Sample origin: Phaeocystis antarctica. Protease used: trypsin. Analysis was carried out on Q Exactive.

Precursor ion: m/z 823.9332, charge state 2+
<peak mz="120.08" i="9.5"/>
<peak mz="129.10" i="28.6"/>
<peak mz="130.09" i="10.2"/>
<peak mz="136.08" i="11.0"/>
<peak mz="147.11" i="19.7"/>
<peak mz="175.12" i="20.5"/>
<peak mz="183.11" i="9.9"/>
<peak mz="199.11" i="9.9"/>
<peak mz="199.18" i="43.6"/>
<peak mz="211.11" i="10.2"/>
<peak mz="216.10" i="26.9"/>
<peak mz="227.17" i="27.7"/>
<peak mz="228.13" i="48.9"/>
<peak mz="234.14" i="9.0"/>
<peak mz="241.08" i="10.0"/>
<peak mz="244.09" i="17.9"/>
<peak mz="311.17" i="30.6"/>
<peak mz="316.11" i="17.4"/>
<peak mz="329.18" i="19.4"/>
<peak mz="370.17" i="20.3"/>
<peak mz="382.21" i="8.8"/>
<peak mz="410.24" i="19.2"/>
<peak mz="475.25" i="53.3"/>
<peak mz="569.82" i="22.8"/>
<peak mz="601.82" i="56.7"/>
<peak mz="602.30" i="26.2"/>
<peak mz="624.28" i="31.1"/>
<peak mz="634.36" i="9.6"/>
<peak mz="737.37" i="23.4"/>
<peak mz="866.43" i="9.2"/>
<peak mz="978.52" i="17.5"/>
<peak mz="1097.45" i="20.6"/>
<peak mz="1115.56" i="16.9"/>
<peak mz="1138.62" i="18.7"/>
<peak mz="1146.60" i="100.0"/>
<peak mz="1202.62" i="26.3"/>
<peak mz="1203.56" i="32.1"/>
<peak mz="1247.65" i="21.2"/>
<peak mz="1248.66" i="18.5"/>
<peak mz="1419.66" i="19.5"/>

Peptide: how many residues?
Residues: 16.

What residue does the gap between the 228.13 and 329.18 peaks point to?
A residue mass of 101.05, that of threonine (T), matches the observed gap of 101.05.

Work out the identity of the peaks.
y1-H2O at 129.10 | y1-NH3 at 130.09 | y1 at 147.11 | b2-NH3 at 211.11 | b2 at 228.13 | y2 at 234.14 | b3-H2O at 311.17 | b3 at 329.18 | b4-H2O at 382.21 | int PALQ at 410.24 | y6 at 624.28 | y7 at 737.37 | y9 at 978.52 | y11 at 1146.60 | y12 at 1247.65

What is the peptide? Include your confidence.
INTATPALQISSSESK
Estimated probability: 99%
Runners-up: none found